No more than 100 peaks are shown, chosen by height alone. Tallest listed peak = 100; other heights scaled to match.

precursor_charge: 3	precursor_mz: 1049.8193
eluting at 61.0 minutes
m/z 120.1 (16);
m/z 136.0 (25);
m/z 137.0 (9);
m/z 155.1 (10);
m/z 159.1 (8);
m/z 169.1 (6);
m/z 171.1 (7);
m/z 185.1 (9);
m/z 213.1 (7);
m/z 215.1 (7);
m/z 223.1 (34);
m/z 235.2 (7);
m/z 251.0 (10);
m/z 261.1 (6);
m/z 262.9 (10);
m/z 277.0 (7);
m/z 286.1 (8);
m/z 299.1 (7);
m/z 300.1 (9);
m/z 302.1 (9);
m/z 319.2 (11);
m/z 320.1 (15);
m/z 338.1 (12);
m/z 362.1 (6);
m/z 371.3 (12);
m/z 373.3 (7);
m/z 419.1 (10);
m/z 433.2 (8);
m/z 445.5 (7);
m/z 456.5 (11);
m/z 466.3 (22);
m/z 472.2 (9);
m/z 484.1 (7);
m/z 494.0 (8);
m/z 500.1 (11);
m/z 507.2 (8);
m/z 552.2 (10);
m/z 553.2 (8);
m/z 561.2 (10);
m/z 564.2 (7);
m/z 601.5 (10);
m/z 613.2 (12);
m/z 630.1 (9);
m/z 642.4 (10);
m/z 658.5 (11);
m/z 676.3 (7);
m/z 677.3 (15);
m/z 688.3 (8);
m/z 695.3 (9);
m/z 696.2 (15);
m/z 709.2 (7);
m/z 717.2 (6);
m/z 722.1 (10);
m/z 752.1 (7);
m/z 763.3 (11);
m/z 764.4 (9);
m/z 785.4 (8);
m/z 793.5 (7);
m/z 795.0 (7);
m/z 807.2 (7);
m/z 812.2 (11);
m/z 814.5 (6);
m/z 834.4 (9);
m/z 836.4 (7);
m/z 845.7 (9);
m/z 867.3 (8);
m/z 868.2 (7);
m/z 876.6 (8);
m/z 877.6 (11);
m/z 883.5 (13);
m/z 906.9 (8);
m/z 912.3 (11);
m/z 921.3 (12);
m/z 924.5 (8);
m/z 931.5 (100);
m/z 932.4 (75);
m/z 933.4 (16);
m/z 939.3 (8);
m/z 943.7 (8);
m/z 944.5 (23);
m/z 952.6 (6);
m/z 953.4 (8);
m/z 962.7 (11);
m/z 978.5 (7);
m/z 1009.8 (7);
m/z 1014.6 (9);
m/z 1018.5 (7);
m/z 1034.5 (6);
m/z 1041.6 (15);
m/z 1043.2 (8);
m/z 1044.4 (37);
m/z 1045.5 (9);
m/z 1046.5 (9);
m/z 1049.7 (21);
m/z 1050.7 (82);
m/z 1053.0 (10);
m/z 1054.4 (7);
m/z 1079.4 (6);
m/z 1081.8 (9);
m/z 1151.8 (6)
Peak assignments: imm F = 120.1 | imm Y = 136.0 | a(2) = 223.1 | b(2) = 251.0 | y(3) = 319.2 | b(3)-H2O = 320.1 | b(3) = 338.1 | y(9)^2 = 466.3 | b(5) = 552.2 | y(5) = 561.2 | y(6) = 676.3 | y(7) or b(7) = 763.3 | y(8) = 834.4 | y(9) = 931.5 | y(9)+i = 932.4 | b(10) or y(10) = 1044.4
Proposed sequence: SYSVDPNSGHAIYVFDSTYLPASDEIGDK
Estimated probability: 0.90
Modifications: none
Chemical formula: C140H203N33O50
Monoisotopic mass: 3146.4357 Da
Organism: Saccharomyces cerevisiae

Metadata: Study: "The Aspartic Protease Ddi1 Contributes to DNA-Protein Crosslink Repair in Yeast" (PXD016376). Species of origin: Saccharomyces cerevisiae. The study asks whether the conserved aspartic protease Ddi1 helps repair DNA-protein crosslinks in budding yeast. Chromatin from yeast lacking WSS1 and DDI1, complemented with either wild-type DDI1 or the protease-dead ddi1-D220A and treated with hydroxyurea, was compared by SILAC proteomics. Experimental condition: material: chromatin fraction. Proteins were cut into peptides with trypsin. Data were collected with HCD fragmentation on Orbitrap Fusion. Fragment masses are of low resolution, good to about 0.5 m/z.